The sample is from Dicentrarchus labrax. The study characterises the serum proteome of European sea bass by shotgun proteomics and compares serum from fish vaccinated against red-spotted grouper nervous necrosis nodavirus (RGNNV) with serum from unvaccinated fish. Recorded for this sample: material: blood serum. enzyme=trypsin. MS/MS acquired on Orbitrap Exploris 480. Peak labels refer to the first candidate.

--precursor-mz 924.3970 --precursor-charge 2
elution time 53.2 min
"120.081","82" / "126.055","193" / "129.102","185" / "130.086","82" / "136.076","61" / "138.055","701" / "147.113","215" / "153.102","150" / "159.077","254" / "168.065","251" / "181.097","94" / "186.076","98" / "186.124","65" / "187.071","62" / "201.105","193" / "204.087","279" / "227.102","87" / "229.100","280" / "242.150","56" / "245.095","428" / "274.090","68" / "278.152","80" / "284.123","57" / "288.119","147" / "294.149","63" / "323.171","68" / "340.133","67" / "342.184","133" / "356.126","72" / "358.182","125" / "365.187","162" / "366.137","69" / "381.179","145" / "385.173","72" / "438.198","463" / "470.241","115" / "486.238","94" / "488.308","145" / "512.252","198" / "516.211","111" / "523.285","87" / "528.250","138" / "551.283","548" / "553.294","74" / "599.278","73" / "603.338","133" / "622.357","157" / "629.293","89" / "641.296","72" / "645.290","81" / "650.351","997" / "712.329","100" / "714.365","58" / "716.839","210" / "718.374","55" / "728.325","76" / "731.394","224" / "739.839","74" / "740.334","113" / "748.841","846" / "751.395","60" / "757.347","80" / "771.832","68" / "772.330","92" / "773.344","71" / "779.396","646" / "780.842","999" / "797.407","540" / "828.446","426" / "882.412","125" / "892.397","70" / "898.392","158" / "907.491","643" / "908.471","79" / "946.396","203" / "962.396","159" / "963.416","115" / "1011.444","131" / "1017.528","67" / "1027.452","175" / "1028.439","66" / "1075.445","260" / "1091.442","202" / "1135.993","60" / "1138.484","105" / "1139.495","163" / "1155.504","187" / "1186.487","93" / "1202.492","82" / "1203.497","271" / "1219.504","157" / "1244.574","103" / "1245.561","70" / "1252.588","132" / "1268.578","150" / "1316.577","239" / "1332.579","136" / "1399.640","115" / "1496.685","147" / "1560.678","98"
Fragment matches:
- 147.11: y1 +K
- 278.15: y2 +M
- 365.19: y3 +S
- 512.25: y4 +F
- 641.30: y5 +E
- 712.33: y6 +A
- 946.40: y8 +SM[Oxidation]
- 1075.45: y9 +E
- 1203.50: y10 +Q
- 1316.58: y11 +L
- 1560.68: y13 +PM[Oxidation]
- 780.84: y13²⁺
- 159.08: b2 +TG
- 288.12: b3 +E
- 385.17: b4 +P
- 645.29: b6 +M[Oxidation]L
- 773.34: b7 +Q
- 129.10: y1-H2O
- 130.09: y1-NH3
- 1011.44: y9-CH4SO
- 1139.50: y10-CH4SO
- 1186.49: y10-NH3
- 1252.59: y11-CH4SO
- 748.84: y13-CH4SO²⁺
- 771.83: y13-H2O²⁺
- 772.33: y13-NH3²⁺
- 892.40: prec-CH4SO²⁺
- 284.12: internal GEP
- 358.18: internal PM[Oxidation]L
- 486.24: internal PM[Oxidation]LQ
- 120.08: immonium F
Peptide matches:
1. TGEPM[Oxidation]LQESM[Oxidation]AEFSMK	85%
2. TGEPMLQESM[Oxidation]AEFSM[Oxidation]K	10%
The fragments leave the site open.
Modifications: oxidation on M5 and oxidation on M10 | Molecular formula: C76H122N18O29S3 | Theoretical neutral mass: 1846.7787 Da | Error: +0.4 ppm | Explained intensity: 32% | Bond coverage: 13 of 15 | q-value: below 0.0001 | Species: Dicentrarchus labrax | Precursor neutral mass: 1846.779 Da